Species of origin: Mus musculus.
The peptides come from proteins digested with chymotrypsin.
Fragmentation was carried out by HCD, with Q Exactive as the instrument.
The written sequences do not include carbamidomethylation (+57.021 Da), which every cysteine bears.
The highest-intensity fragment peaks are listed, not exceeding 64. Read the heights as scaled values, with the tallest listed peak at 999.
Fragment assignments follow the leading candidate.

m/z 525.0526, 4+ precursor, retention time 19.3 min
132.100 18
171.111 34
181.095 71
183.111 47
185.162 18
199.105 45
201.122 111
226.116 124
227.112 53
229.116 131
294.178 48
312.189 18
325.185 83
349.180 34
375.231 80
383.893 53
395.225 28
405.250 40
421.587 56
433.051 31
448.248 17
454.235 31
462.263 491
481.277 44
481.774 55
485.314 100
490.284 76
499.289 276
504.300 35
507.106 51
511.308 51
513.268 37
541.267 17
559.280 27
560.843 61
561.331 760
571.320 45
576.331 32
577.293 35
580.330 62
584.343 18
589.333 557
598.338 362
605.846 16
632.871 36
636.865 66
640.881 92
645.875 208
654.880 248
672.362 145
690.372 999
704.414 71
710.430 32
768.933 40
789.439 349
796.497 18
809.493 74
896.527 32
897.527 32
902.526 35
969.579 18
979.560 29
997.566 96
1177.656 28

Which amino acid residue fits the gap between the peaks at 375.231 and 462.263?
The step is 87.032; serine (S) has residue mass 87.032 and matches it.

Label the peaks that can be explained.
132.100 -> y(1) +L, 375.231 -> y(3) +RS, 462.263 -> y(4) +S, 561.331 -> y(5) +V, 690.372 -> y(6) +E, 789.439 -> y(7) +V, 395.225 -> y(7)++, 902.526 -> y(8) +L, 485.314 -> b(4), 710.430 -> b(6) +PQ, 809.493 -> b(7) +V, 405.250 -> b(7)++, 896.527 -> b(8) +S, 997.566 -> b(9) +T, 499.289 -> b(9)++, 598.338 -> b(11)++ +PT, 654.880 -> b(12)++ +L, 704.414 -> b(13)++ +V, 768.933 -> b(14)++ +E, 201.122 -> y(2)-H2O, 672.362 -> y(6)-H2O, 979.560 -> b(9)-H2O, 490.284 -> b(9)-H2O++, 1177.656 -> b(11)-H2O, 589.333 -> b(11)-H2O++, 645.875 -> b(12)-H2O++, 969.579 -> a(9), 171.111 -> internal TP-CO, 181.095 -> internal TP-H2O, 199.105 -> internal TP, 226.116 -> internal PQ, 229.116 -> internal VE, 294.178 -> internal PTL-H2O, 312.189 -> internal PTL, 325.185 -> internal VPQ, 897.527 -> b(8) isotope

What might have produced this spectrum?
TRKVPQVSTPTLVEVSRSL - 0.99

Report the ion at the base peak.
The peak at m/z 690.372 is the ion y(6), which here means the last 6 residues (EVSRSL), charge 1+.

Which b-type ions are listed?
b4, b6, b7, b8, b9, b11, b12, b13 and b14.

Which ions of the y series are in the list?
y1, y3, y4, y5, y6, y7 and y8.

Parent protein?
Albumin (ALB, P02769, Bos taurus), residues 435 to 453.